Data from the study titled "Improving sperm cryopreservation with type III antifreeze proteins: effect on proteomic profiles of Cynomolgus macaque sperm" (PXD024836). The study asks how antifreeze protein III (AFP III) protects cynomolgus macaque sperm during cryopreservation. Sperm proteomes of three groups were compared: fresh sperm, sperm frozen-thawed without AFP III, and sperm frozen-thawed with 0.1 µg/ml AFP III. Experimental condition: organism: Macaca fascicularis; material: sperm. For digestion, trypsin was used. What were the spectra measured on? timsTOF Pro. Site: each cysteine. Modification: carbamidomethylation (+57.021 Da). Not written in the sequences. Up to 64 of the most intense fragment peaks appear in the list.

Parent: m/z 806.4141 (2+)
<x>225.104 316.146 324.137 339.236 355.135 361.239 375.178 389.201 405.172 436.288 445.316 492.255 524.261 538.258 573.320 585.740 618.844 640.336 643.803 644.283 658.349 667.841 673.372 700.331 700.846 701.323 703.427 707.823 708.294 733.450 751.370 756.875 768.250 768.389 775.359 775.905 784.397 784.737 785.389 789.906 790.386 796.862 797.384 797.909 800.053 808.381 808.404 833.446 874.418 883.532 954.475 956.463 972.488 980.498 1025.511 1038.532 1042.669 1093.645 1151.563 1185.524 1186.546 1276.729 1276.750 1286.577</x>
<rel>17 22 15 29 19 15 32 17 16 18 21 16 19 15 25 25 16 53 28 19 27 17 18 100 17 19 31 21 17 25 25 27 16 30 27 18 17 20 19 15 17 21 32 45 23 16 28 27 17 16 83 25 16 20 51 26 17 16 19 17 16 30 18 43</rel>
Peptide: VLITCAWQNEIHK
Confidence: 99%
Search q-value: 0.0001
Neutral mass: 1610.814 Da
Cleavage: one end was not made by the enzyme
Residues whose order the peaks leave open: N9-K13
Fragment ions:
640.336 → y5
643.803 → y10(2+)
658.349 → b6
700.331 → y11(2+)
751.370 → y6-NH3
756.875 → y12(2+)
768.389 → y6
797.909 → p-NH3(2+)
954.475 → y7
972.488 → b8
1025.511 → y8
1185.524 → y9
1286.577 → y10